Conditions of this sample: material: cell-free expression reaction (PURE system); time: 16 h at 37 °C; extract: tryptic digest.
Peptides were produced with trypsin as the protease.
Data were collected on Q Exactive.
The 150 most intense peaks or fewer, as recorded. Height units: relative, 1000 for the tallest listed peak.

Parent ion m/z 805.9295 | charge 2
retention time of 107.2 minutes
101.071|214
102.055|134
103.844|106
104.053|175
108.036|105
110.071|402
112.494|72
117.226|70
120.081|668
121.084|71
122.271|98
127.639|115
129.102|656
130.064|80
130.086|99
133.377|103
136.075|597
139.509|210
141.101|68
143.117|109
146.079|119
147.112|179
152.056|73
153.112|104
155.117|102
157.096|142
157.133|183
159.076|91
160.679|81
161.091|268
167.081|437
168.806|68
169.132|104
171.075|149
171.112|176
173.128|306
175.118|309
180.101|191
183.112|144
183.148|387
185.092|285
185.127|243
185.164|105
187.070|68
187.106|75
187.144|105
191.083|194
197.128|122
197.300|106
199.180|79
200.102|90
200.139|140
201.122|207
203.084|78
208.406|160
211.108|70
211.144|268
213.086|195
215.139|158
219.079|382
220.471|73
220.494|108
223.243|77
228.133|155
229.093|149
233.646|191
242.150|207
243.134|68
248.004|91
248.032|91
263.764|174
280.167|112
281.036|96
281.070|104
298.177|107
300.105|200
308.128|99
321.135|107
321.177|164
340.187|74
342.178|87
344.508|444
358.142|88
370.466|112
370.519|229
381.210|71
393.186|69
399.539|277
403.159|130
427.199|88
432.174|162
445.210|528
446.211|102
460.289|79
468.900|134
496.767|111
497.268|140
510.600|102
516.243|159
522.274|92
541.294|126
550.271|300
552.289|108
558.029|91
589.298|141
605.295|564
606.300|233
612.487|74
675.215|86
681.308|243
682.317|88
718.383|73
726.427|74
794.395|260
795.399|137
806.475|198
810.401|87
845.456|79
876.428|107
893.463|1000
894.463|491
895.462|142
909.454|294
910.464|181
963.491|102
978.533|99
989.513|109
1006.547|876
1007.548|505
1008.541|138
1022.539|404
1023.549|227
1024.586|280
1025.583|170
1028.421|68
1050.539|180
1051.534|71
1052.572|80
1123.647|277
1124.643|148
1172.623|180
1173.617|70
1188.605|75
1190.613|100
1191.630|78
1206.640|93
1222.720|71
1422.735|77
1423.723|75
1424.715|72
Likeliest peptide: NNIAHMLVLPSLM[+15.9949]AA
Reliability: good, 90%
Modified residues: oxidation on M13 | Precursor mass error: +7.7 ppm | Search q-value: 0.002
Peak labels:
M immonium: 104.053
H immonium: 110.071
y2+: 161.091
b2+: 229.093
int(LPS-H2O): 280.167
int(LPS): 298.177
y3+: 308.128
b3+: 342.178
int(PSLM[+15.9949]): 445.210
int(PSLM[+15.9949]) isotope: 446.211
int(PSLM[+15.9949]A): 516.243
a5+: 522.274
y6-CH4SO+: 541.294
b5+: 550.271
y6+: 605.295
y6+ isotope: 606.300
b6+: 681.308
b6+ isotope: 682.317
y7+: 718.383
b7+: 794.395
b7+ isotope: 795.399
b8-NH3+: 876.428
b8+: 893.463
b8+ isotope: 894.463
b8+ 2nd isotope: 895.462
b9-NH3+: 989.513
b9+: 1006.547
b9+ isotope: 1007.548
b11-H2O+: 1172.623
b11-H2O+ isotope: 1173.617